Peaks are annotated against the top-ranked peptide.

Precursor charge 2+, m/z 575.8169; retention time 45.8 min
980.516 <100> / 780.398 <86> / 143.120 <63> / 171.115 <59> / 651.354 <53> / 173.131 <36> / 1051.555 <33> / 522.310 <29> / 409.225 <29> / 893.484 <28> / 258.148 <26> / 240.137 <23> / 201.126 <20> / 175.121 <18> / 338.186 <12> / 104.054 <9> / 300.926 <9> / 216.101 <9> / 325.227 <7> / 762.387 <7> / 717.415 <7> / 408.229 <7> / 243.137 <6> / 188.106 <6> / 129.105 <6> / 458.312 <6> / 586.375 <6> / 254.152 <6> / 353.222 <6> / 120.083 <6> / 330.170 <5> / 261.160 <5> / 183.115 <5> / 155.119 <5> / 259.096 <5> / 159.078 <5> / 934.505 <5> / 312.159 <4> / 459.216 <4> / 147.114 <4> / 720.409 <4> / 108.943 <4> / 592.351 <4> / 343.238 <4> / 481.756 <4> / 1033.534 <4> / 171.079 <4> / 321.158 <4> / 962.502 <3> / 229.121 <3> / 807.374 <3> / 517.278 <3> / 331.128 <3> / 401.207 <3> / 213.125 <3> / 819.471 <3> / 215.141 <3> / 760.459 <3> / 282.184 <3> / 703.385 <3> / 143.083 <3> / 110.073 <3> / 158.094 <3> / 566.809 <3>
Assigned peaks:
| m/z | ion |
|---|---|
| 175.12 | y1 +R |
| 338.19 | y2 +Y |
| 409.23 | y3 +A |
| 522.31 | y4 +I |
| 651.35 | y5 +E |
| 780.40 | y6 +E |
| 893.48 | y7 +L |
| 980.52 | y8 +S |
| 1051.56 | y9 +A |
| 171.12 | b2 +VA |
| 258.15 | b3 +S |
| 158.09 | y1-NH3 |
| 321.16 | y2-NH3 |
| 762.39 | y6-H2O |
| 962.50 | y8-H2O |
| 481.76 | y8-H2O++ |
| 517.28 | y9-H2O++ |
| 240.14 | b3-H2O |
| 353.22 | b4-H2O |
| 143.12 | a2 |
| 566.81 | precursor-H2O++ |
| 159.08 | AS internal |
| 173.13 | SL-CO internal |
| 183.12 | SL-H2O internal |
| 201.13 | SL internal |
| 215.14 | LE-CO internal |
| 243.14 | LE internal |
| 259.10 | EE internal |
| 312.16 | SLE-H2O internal |
| 330.17 | SLE internal |
| 401.21 | ASLE internal |
| 459.22 | SLEE internal |
Hits: {"VASLEEIAYR": 0.99}
Modifications: none
Calculated monoisotopic mass: 1149.6030 Da
Precursor mass error: +14.1 ppm
Explained intensity: 82%
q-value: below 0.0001
Order not fixed by the main ion series: none
Probable second peptide in the scan: NTDVQALFNK/2 at m/z 575.30, with y1 147.11, b2 216.10, y2 261.16, b3 331.13, y3 408.23, y5 592.35, y6 720.41, y8 934.51

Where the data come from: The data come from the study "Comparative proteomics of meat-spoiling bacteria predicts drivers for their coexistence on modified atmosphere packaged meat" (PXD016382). Recorded for this sample: material: bacterial cells; medium: meat simulation medium; time: exponential growth phase. Peptides were generated by digestion with trypsin. Instrument: Q Exactive HF-X; fragmentation: HCD.